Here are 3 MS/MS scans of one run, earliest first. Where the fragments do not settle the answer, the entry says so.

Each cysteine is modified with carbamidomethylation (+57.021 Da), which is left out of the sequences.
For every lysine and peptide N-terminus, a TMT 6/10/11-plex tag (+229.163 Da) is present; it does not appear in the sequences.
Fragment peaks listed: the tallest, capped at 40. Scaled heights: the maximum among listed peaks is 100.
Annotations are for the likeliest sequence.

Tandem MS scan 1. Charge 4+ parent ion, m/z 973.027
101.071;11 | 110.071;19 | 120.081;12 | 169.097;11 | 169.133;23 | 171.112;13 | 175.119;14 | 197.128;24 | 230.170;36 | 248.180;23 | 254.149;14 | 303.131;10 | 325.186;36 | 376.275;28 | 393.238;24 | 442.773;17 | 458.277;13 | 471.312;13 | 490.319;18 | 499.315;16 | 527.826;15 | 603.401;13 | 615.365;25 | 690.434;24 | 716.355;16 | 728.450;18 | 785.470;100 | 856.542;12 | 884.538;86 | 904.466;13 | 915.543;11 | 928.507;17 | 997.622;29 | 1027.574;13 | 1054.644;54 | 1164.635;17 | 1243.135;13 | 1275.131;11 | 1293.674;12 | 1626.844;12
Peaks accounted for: 175.119 (y1); 1275.131 (y23 2+); 471.312 (b2); 615.365 (b4); 728.450 (b5); 785.470 (b6); 884.538 (b7); 997.622 (b8); 1054.644 (b9); 716.355 (y6-CH4SO); 928.507 (y8-CH4SO); 1027.574 (y9-CH4SO); 1164.635 (y10-CH4SO); 1293.674 (y11-CH4SO); 1626.844 (y14-CH4SO); 1243.135 (y23-CH4SO 2+); 856.542 (a7); 169.097 (internal-AP); 169.133 (internal-PV-CO); 171.112 (internal-LG); 197.128 (internal-PV); 325.186 (internal-PVQ); 101.071 (immonium Q); 110.071 (immonium H); 230.170 (cleaved tag)
Likeliest peptide: QLGSLGVLGITAPVQYGGSGLGYLEHVLVM(ox)EEISR as its M+1 isotope (0.90)
Modifications: oxidation on M30
Elemental formula: C171[13C]4H284N43[15N]O53S
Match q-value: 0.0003
Protein's organism: Mus musculus

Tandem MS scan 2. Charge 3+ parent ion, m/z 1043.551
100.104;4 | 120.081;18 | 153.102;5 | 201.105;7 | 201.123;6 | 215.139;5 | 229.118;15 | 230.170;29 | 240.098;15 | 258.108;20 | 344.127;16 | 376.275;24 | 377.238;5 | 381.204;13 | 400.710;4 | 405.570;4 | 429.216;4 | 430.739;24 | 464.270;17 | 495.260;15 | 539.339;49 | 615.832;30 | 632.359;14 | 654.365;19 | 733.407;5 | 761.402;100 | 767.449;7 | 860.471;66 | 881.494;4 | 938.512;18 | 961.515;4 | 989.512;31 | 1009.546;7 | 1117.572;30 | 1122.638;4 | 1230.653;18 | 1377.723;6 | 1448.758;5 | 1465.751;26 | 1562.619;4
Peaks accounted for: 376.275 (y1); 539.339 (y2); 654.365 (y3); 767.449 (y4); 881.494 (y5); 938.512 (y6); 1009.546 (y7); 1122.638 (y8); 1465.751 (y11); 377.238 (b1); 464.270 (b2); 632.359 (b4); 761.402 (b5); 860.471 (b6); 989.512 (b7); 1117.572 (b8); 1230.653 (b9); 1377.723 (b10); 1448.758 (b11); 733.407 (a5); 961.515 (a7); 201.123 (internal-EV-CO); 215.139 (internal-LT); 229.118 (internal-EV); 240.098 (internal-EQ-H2O); 258.108 (internal-EQ); 344.127 (internal-PMD); 120.081 (immonium F); 230.170 (cleaved tag)
Likeliest peptide: FSPAEVEQLFALTPMDLAGNIDYK as its M+1 isotope (0.99)
Modifications: only the fixed ones
Elemental formula: C138[13C]8H225N29[15N]2O42S
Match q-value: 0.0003
Protein's organism: Mus musculus

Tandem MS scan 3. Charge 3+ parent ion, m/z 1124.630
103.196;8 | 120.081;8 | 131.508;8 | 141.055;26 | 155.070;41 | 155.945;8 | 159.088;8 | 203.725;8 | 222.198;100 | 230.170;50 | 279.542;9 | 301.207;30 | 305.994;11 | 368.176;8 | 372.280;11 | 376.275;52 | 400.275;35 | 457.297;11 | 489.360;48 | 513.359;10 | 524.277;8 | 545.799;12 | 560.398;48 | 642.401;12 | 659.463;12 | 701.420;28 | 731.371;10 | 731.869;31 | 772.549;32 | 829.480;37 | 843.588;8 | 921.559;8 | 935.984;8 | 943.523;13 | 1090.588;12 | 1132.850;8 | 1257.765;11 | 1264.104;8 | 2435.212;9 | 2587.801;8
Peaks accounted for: 376.275 (y1); 489.360 (y2); 560.398 (y3); 659.463 (y4); 772.549 (y5); 843.588 (y6); 1257.765 (y10); 400.275 (b2); 457.297 (b3); 701.420 (b5); 829.480 (b6); 943.523 (b7); 1090.588 (b8); 372.280 (a2); 120.081 (immonium F); 230.170 (cleaved tag)
Likeliest peptide: VAGMLQNFEGN(deam)AVAAIAGGLVDAEALVALK (0.50); alternatively VAGMLQNFEGNAVAAIAGGLVDAEALVALK as its M+1 isotope (0.40)
Protein's organism: Mus musculus

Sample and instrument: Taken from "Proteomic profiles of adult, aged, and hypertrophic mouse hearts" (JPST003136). Sample: Mus musculus. The study examines how protein isoform usage in the mouse heart changes with age and with isoproterenol-induced pathological hypertrophy, compared with the fetal gene program. Adult and aged mice of both sexes received saline or isoproterenol by osmotic pump for 7 or 14 days. Left ventricle proteomes were multiplexed with TMT 10-plex. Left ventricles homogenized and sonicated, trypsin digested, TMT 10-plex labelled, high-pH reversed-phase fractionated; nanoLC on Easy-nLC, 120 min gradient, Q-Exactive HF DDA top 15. Conditions of this sample: strain: C57BL/6J; material: heart left ventricle. For digestion, trypsin was used. Peptides were fragmented with HCD.